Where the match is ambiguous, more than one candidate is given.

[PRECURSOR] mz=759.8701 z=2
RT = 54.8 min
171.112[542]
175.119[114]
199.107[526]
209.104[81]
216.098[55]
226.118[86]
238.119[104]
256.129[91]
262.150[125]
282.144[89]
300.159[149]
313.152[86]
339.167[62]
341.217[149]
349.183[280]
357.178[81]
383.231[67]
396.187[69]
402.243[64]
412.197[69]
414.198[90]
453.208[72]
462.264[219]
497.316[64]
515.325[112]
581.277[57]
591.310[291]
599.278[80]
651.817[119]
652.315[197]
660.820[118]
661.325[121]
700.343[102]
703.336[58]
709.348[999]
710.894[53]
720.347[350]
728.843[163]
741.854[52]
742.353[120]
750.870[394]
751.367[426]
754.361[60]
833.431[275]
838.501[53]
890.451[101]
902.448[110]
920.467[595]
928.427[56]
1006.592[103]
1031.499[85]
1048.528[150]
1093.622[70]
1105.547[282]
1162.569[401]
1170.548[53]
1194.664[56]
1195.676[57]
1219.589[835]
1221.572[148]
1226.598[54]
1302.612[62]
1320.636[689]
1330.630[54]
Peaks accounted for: a2 at 171.112; y1 at 175.119; b2 at 199.107; internal QS at 216.098; internal PTG-H2O at 238.119; internal PTG at 256.129; y2 at 262.150; b3-H2O at 282.144; b3 at 300.159; internal PTGG at 313.152; b4-H2O at 339.167; y3 at 349.183; b4 at 357.178; b5-H2O at 396.187; b5 at 414.198; b6-H2O at 453.208; y4 at 462.264; y5 at 591.310; b7 at 599.278; y13-H2O++ at 651.817; y13-NH3++ at 652.315; y13++ at 660.820; y13++ isotope at 661.325; y14-H2O++ at 700.343; y14++ at 709.348; y6 at 720.347; prec-H2O++ at 750.870; prec-NH3++ at 751.367; y7 at 833.431; y8-H2O at 902.448; y8 at 920.467; b10 at 928.427; y9-NH3 at 1031.499; y9 at 1048.528; y10 at 1105.547; y11 at 1162.569; b12 at 1170.548; y12 at 1219.589; y13-H2O at 1302.612; y13 at 1320.636
Best hit: TPTGGGQSLEELSSR
Conf.: very strong
Chemical formula: C61H103N19O26
Monoisotopic mass: 1517.7322 Da
Backbone bonds with an ion: 14 of 14
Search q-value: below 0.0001
Neutral mass: 1517.726 Da

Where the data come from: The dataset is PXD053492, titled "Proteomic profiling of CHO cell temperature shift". Sample organism: Cricetulus griseus. Sample details: strain: CHO-K1 (monoclonal antibody producing); material: cells; medium: SFM-II; treatment: temperature shift to 31 °C. The protein sample was treated with trypsin for digestion. MS instrument: Orbitrap Eclipse | fragmentation: HCD.